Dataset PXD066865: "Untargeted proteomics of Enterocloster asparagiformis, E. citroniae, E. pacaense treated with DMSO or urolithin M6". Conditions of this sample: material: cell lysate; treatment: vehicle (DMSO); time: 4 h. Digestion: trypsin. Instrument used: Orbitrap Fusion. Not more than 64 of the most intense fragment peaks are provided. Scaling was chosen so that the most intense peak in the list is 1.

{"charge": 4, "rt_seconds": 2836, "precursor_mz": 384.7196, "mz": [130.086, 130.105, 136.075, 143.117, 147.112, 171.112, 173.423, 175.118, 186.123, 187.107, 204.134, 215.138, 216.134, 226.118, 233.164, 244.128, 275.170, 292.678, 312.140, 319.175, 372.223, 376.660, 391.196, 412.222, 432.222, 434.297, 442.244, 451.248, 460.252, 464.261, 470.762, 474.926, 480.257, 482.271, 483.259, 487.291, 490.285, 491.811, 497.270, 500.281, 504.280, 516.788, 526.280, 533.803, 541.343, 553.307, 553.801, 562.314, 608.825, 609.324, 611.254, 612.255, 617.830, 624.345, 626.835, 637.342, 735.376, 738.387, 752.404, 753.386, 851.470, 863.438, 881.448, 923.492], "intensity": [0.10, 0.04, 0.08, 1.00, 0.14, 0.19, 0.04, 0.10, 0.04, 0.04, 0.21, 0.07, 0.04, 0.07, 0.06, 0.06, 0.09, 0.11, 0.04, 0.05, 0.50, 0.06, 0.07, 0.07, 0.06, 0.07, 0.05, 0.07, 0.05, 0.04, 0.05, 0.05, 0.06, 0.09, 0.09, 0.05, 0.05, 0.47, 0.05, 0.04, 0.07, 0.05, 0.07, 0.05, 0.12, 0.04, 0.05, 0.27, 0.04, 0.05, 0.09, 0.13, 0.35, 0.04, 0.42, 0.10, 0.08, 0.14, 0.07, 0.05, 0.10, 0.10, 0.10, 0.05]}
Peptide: IGIEGSKLTHQPAGK - near certain
Modifications: none; Calculated monoisotopic mass: 1534.8467 Da; Explained intensity: 60%; Cleavages seen: 14 of 14; Precursor neutral mass: 1534.849 Da; Residues whose order the peaks leave open: none
Labelled peaks:
- 130.086: y1-NH3+
- 143.117: a2+
- 147.112: y1+
- 171.112: b2+
- 186.123: y2-H2O+
- 187.107: y2-NH3+
- 204.134: y2+
- 215.138: internal LT
- 216.134: internal SK
- 226.118: internal QP
- 275.170: y3+
- 319.175: y6++
- 372.223: y4+
- 474.926: y14+++
- 480.257: internal LTHQ
- 483.259: y5-NH3+
- 490.285: y9++
- 500.281: y5+
- 533.803: y10++
- 553.307: y11-H2O++
- 553.801: y11-NH3++
- 562.314: y11++
- 617.830: y12-H2O++
- 626.835: y12++
- 637.342: y6+
- 738.387: y7+
- 851.470: y8+